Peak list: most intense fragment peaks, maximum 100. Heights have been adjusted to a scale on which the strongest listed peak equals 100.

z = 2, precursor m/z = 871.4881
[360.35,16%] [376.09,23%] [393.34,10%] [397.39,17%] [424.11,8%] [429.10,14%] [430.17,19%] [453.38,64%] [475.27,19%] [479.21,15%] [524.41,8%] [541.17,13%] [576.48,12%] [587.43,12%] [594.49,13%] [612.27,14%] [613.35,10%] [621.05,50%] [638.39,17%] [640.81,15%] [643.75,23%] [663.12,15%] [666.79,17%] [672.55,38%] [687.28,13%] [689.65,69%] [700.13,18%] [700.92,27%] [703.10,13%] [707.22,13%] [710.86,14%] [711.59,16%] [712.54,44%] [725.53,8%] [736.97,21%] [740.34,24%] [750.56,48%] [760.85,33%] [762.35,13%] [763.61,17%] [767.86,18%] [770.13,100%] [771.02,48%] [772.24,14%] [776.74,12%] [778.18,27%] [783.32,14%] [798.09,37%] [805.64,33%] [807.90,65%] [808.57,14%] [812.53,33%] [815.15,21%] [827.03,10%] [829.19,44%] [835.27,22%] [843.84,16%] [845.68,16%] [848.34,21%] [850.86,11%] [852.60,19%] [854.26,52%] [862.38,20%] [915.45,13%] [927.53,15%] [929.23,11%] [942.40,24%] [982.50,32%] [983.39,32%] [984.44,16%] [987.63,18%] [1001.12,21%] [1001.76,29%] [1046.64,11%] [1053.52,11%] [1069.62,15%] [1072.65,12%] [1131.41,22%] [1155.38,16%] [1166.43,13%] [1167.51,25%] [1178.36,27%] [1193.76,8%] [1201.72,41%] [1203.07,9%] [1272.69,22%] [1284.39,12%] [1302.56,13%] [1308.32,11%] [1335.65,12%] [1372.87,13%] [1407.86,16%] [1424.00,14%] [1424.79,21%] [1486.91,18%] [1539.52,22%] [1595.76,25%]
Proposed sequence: KAGNVAAEGAIALKEDGK (0.99)
Modified residues: none; Monoisotopic mass: 1740.9370 Da; Share of listed intensity explained: 26%; Measured neutral mass: 1740.962 Da; Order not fixed by the main ion series: A2-V5, G9-I11, K14-E15
Explained peaks:
453.38 b5-NH3
524.41 b6-NH3
576.48 y5
594.49 b7-H2O
612.27 b7
689.65 y6
712.54 b15^2
770.13 b16^2
807.90 y17^2
982.50 b11
1001.76 y10
1053.52 b12
1201.72 y12
1272.69 y13
1424.00 b15
1595.76 b17

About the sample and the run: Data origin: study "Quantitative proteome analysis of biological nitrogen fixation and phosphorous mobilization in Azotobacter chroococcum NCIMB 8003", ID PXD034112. Sample details: organism: Azotobacter chroococcum; strain: NCIMB 8003; material: cells. Enzyme: trypsin. Instrument used: Orbitrap Fusion. Fragmentation used: CID. Fragments were measured at unit resolution, so match them within 0.5 m/z.